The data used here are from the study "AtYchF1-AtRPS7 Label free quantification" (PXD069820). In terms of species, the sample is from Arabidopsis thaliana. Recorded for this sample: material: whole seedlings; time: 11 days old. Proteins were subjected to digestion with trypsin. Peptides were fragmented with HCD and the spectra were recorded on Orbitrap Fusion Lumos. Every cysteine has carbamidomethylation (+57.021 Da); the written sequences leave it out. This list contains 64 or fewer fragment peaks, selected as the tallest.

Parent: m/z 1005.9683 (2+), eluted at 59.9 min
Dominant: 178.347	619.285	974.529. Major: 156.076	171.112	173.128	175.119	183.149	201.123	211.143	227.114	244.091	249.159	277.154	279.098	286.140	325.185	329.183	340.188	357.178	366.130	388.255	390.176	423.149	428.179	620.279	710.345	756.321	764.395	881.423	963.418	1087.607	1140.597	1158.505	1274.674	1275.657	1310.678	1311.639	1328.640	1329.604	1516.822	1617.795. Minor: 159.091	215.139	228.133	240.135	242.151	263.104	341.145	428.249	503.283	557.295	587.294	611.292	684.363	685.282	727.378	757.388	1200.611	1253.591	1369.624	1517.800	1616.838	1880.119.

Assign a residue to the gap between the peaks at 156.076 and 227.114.
Difference 71.038, in line with alanine (A) (residue mass 71.037).

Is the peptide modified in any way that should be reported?
No reportable modification.

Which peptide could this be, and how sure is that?
GSYDFLGLNYYVTQYAH
Confidence: almost certain, 99%

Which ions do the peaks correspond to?
156.076 = y1+ | 227.114 = y2+ | 390.176 = y3+ | 423.149 = b4+ | 619.285 = y5+ | 881.423 = y7+ | 1158.505 = y9+ | 1253.591 = y10-H2O+ | 1328.640 = y11+

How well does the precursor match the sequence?
Taking 1005.9652 as the calculated m/z, the error equals +3.0 ppm.

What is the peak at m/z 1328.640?
m/z 1328.640 is due to y11+, that is, the last 11 residues (GLNYYVTQYAH), charge 1+.